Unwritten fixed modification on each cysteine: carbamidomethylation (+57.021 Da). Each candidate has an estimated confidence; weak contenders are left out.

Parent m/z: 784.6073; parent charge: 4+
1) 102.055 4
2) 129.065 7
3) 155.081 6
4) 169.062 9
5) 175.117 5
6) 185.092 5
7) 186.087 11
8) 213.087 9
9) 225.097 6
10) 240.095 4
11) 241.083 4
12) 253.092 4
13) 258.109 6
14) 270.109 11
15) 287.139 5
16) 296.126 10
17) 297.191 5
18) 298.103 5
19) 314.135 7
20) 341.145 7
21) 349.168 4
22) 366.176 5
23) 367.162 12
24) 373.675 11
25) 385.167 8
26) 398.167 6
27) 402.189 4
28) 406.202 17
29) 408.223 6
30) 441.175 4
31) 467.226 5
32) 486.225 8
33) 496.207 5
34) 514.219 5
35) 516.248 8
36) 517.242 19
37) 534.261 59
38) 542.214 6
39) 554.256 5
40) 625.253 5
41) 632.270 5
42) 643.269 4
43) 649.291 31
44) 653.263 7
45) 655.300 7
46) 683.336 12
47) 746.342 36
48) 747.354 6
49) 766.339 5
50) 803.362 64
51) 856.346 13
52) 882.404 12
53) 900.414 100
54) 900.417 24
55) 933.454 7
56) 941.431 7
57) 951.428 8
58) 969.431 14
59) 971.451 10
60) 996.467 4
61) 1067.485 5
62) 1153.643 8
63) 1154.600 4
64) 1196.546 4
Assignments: 175.117 (y1) | 406.202 (y4) | 534.261 (y5) | 649.291 (y6) | 746.342 (y7) | 373.675 (y7^2+) | 803.362 (y8) | 402.189 (y8^2+) | 900.417 (y9) | 971.451 (y10) | 486.225 (y10^2+) | 186.087 (b2) | 856.346 (b8) | 969.431 (b9) | 516.248 (y5-H2O) | 517.242 (y5-NH3) | 632.270 (y6-NH3) | 882.404 (y9-H2O) | 169.062 (b2-NH3) | 298.103 (b3-NH3) | 398.167 (b4-H2O) | 951.428 (b9-H2O) | 287.139 (a3) | 941.431 (a9) | 155.081 (internal PG) | 185.092 (internal PS) | 213.087 (internal PD) | 225.097 (internal DH-CO) | 253.092 (internal DH) | 258.109 (internal QE) | 270.109 (internal GPD) | 296.126 (internal EPS-H2O) | 297.191 (internal PAK) | 314.135 (internal EPS) | 341.145 (internal PDQ) | 366.176 (internal DHL) | 367.162 (internal PGPD) | 441.175 (internal STDH) | 467.226 (internal TDHL) | 683.336 (internal PAKEQE) | 102.055 (Imm-E)
Candidate sequences:
#1 GQETSTDHLPAKEQEPSEAEAPGPDQGSSR | 90%
Theoretical neutral mass: 3134.4025 Da | Precursor error: -0.8 ppm | Backbone bonds with an ion: 11 of 29 | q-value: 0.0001 | Source protein: Uncharacterized protein (U3KPB9)

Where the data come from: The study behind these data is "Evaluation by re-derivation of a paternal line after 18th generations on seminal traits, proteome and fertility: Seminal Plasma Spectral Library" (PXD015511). Organism of origin: Oryctolagus cuniculus. Sample conditions: strain: paternal line R; material: seminal plasma; extract: 1D SDS-PAGE gel slices, in-gel trypsin digest. Proteins were subjected to digestion with trypsin. Measured on TripleTOF 5600.